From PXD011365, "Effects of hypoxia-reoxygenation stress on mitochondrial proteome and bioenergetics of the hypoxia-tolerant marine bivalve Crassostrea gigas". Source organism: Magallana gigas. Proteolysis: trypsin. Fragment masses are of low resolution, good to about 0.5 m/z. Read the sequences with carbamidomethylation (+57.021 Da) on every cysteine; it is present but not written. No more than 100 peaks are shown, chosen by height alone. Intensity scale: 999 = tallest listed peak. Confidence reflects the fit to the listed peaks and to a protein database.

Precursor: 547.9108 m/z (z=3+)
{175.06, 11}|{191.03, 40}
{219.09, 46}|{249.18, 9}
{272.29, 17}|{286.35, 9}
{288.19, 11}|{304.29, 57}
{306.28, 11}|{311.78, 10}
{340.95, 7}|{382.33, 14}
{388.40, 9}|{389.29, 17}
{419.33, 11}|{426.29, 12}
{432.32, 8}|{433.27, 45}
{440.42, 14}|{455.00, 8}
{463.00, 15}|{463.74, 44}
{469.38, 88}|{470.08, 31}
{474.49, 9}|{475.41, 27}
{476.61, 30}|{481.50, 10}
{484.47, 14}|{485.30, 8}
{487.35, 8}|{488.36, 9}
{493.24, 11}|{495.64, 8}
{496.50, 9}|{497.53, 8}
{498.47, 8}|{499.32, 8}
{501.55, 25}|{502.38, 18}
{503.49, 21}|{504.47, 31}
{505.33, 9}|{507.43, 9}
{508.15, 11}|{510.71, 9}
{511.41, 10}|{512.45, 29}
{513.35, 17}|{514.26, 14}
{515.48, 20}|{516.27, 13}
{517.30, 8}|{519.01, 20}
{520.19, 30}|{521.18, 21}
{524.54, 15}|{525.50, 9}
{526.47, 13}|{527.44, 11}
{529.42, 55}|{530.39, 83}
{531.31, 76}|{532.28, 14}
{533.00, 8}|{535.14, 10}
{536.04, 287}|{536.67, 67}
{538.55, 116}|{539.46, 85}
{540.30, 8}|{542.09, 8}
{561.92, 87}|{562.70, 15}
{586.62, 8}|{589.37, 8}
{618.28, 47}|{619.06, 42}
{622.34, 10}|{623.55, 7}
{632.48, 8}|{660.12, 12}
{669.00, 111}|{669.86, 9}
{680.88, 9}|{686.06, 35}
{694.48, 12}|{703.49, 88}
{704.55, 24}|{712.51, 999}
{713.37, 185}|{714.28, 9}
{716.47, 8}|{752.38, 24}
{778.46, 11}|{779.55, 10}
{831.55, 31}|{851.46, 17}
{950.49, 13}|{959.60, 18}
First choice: SMSTLNEKENEM(ox)GR
Probability correct: 99%
Mods: oxidation on M12
Explained intensity: 42%
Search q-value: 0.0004
Fragment annotation: [(561.92, "y9++"), (618.28, "y10++"), (669.00, "y11++"), (712.51, "y12++"), (475.41, "y12+++"), (219.09, "b2"), (520.19, "b5"), (703.49, "y12-H2O++"), (469.38, "y12-H2O+++"), (191.03, "a2")]